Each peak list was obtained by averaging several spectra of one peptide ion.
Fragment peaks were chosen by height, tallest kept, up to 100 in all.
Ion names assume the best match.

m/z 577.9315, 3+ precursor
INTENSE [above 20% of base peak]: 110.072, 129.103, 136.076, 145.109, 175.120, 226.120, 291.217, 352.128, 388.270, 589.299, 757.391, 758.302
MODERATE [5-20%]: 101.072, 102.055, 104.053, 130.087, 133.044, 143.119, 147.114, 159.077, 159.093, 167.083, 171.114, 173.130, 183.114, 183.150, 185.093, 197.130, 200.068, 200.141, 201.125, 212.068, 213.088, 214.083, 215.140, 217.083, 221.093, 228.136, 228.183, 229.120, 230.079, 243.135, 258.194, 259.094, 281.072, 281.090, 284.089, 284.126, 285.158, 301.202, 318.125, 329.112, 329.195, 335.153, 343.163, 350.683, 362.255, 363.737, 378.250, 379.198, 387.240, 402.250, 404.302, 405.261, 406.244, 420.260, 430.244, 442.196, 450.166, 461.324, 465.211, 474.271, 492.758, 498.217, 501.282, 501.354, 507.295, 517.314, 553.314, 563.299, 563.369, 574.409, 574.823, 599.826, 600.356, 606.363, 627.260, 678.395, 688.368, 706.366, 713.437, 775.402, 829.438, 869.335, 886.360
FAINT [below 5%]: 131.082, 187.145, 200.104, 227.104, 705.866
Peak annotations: 136.076 is imm Y, 589.299 is b4, 758.302 is y5, 145.109 is cleaved tag, 757.391 is b6-H2O, 175.120 is y1, 627.260 is y4, 498.217 is y3, 688.368 is b5, 102.055 is imm E, 869.335 is y6-NH3, 101.072 is imm Q, 104.053 is imm M, 775.402 is b6, 886.360 is y6, 318.125 is y2-NH3, 133.044 is imm C(cam), 474.271 is b3, 335.153 is y2, 258.194 is b1, 387.240 is b2
Candidates, best first:
  (itraq4)-LESDVSAQMEYC(cam)R - 0.99
Chemical formula: C68[13C]3H114N19[15N]O26S2
Monoisotopic mass: 1730.7726 Da
Share of listed intensity explained: 29%
Order not fixed by the main ion series: none

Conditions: Sample from Plasmodium falciparum. Peptide fragmentation: HCD.